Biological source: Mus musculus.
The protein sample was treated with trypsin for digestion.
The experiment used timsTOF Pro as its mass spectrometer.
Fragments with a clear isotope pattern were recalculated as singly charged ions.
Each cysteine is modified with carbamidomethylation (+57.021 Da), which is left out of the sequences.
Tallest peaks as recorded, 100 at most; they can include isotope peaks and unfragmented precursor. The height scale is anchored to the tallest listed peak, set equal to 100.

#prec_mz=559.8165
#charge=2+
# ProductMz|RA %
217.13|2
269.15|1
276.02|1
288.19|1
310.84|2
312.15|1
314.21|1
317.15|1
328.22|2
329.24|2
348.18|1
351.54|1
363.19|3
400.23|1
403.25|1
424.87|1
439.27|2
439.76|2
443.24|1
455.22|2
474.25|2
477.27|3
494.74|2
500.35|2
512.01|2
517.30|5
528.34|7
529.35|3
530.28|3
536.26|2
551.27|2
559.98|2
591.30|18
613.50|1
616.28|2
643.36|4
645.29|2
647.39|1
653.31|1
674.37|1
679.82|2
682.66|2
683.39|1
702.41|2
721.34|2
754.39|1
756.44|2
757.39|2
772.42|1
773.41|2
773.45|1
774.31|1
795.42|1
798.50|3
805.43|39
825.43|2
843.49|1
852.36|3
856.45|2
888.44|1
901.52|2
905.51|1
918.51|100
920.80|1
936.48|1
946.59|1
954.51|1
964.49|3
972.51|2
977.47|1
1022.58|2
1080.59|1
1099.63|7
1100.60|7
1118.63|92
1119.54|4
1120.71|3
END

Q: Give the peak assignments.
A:
918.51 y7
1118.63 p
805.43 y6
591.30 y5
528.34 b4
643.36 b5
530.28 internal-K[hydroxyisobutyryl]DIS
363.19 y3
972.51 b8
756.44 b6
954.51 b8-H2O
314.21 b3

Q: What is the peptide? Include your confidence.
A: SLLK[hydroxyisobutyryl]DISEK (prob. 0.90)

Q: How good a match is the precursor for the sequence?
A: The m/z should be 559.8188 in theory, so the error is -4.1 ppm.

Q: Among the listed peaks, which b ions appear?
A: b3, b4, b5, b6 and b8.